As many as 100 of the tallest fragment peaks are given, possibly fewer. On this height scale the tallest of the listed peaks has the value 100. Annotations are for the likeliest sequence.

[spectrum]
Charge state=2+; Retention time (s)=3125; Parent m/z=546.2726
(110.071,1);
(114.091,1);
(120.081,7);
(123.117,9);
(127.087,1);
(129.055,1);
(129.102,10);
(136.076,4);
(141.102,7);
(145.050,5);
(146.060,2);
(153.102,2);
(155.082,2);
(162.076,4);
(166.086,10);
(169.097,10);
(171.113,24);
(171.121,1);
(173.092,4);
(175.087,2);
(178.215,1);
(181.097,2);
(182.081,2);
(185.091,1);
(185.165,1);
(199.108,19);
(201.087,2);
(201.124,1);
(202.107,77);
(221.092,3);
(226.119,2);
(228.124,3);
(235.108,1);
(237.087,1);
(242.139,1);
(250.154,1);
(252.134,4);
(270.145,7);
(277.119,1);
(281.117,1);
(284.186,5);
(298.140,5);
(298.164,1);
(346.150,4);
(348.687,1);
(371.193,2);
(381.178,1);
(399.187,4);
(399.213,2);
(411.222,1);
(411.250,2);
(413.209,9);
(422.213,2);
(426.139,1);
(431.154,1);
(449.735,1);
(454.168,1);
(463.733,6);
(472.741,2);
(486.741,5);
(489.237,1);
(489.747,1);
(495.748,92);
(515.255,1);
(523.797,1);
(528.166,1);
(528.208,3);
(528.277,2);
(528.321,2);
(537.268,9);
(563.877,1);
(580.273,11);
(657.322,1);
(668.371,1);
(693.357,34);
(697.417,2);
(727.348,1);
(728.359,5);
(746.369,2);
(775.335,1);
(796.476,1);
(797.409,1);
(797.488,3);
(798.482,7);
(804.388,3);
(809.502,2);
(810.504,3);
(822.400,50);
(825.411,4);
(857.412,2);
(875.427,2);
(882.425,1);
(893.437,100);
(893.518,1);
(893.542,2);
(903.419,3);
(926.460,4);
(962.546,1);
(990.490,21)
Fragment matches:
166.086  y1 +F
580.273  y4 +REE
693.357  y5 +I
822.400  y6 +E
893.437  y7 +A
990.490  y8 +P
495.748  y8 2+
199.108  b2 +TP
270.145  b3 +A
399.187  b4 +E
668.371  b6 +IR
797.409  b7 +E
399.213  b7 2+
926.460  b8 +E
463.733  b8 2+
277.119  y2-H2O
804.388  y6-H2O
875.427  y7-H2O
486.741  y8-H2O 2+
181.097  b2-H2O
252.134  b3-H2O
381.178  b4-H2O
171.113  a2
371.193  a4
537.268  prec-H2O 2+
141.102  internal PA-CO
169.097  internal PA
173.092  internal AE-CO
201.087  internal AE
298.140  internal PAE
411.222  internal PAEI
528.277  internal EIRE
120.081  imm F
Candidate: TPAEIREEF
Confidence: near certain
Alternatives: none found
Mods: none
Precursor error: +1.1 ppm
Intensity explained: 67%
Bonds covered: 8 of 8
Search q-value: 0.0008
Source protein: DnaJ homolog subfamily C member 11 (DNAJC11, Q9NVH1)
Location: 99-107
Order not fixed by the main ion series: none

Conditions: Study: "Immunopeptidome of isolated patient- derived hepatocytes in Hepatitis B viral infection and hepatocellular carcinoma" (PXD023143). Species sampled: Homo sapiens. Recorded for this sample: extract: HLA-I bound peptides (immunoprecipitation). Peptides analyzed as is, no protease digest. The mass spectrometer used was Orbitrap Fusion Lumos, with HCD as the fragmentation method.